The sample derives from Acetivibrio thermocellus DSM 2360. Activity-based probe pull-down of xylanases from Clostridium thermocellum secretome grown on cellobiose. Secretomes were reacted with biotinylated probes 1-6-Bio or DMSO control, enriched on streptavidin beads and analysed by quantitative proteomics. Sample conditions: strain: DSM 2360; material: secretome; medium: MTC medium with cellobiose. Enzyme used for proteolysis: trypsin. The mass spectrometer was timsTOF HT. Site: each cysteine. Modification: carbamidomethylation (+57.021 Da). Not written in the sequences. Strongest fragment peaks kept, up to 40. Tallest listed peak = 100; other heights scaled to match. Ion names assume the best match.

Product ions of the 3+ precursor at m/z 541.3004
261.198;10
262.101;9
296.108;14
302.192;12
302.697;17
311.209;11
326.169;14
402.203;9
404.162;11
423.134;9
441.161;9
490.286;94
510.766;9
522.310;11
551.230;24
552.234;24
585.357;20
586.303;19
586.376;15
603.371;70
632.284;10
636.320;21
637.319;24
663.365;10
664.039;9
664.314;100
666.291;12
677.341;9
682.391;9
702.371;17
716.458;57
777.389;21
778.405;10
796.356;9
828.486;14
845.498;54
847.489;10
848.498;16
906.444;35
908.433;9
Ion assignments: 664.314 b5, 490.286 y4, 603.371 y5, 716.458 y6, 845.498 y7, 906.444 b7, 551.230 b4, 777.389 b6, 636.320 a5, 585.357 y5-H2O, 828.486 y7-NH3, 302.192 y5^2+, 404.162 b3, 423.134 int(CDF)
Putative IDs:
1. KCDFIIEILTELK 99%
Modified residues: only the fixed ones
Formula: C74H124N16O22S
Calculated mass: 1620.8797 Da
From protein: Beta-xylanase (Cthe_1838, A3DGI0)
Taxon: Acetivibrio thermocellus
Measured neutral mass: 1620.879 Da